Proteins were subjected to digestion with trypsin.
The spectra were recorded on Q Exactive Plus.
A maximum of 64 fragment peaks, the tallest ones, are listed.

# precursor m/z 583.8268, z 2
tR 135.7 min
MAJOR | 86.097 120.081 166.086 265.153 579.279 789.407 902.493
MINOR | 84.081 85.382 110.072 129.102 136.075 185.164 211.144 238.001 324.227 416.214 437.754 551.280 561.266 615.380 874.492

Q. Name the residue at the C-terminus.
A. F (phenylalanine).

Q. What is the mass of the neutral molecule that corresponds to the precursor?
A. It comes to 1165.639 Da, via (m/z − 1.00728) × 2.

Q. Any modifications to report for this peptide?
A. No, nothing to report.

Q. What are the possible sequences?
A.
  TGEKYPLIVF: 0.99

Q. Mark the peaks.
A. [(84.081, "imm K-NH3"), (86.097, "imm L/I"), (120.081, "imm F"), (136.075, "imm Y"), (166.086, "y1"), (211.144, "int PL"), (265.153, "y2"), (324.227, "int PLI"), (416.214, "b4"), (551.280, "a5"), (561.266, "b5-H2O"), (579.279, "b5"), (789.407, "b7"), (902.493, "b8")]

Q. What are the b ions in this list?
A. b4, b5, b7 and b8.

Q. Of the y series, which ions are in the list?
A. y1 and y2.

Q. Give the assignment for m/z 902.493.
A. What appears at m/z 902.493 is b8, namely the first 8 residues (TGEKYPLI), charge 1+.

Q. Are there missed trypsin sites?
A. The number of missed sites is 1: after K4.